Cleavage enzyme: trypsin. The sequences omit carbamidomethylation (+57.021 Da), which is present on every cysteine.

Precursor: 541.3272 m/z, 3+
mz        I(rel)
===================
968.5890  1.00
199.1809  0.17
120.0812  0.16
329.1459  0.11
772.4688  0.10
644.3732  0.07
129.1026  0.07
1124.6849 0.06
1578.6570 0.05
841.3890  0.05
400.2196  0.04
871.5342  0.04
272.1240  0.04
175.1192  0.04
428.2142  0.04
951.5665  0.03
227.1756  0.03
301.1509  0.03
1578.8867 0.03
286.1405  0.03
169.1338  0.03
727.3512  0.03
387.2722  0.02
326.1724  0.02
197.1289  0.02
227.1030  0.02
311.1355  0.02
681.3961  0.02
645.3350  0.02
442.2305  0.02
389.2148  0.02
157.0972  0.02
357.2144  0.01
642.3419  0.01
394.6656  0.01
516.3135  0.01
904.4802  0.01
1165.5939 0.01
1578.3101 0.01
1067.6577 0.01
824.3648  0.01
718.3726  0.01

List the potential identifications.
1) ILGDVGVPVKQEVLR, very strong

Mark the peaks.
  129.10 internal VG-CO
  157.10 internal VG
  169.13 internal VP-CO
  175.12 y1
  197.13 internal VP
  199.18 a2
  227.18 b2
  272.12 internal GDV
  286.14 internal LGD
  329.15 internal GDVG
  387.27 y3
  516.31 y4
  644.37 y5
  681.40 internal PVKQEV
  772.47 y6
  871.53 y7
  951.57 y8-NH3
  968.59 y8
  1067.66 y9
  1124.68 y10

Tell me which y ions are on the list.
y1, y3, y4, y5, y6, y7, y8, y9 and y10.

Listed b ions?
b2.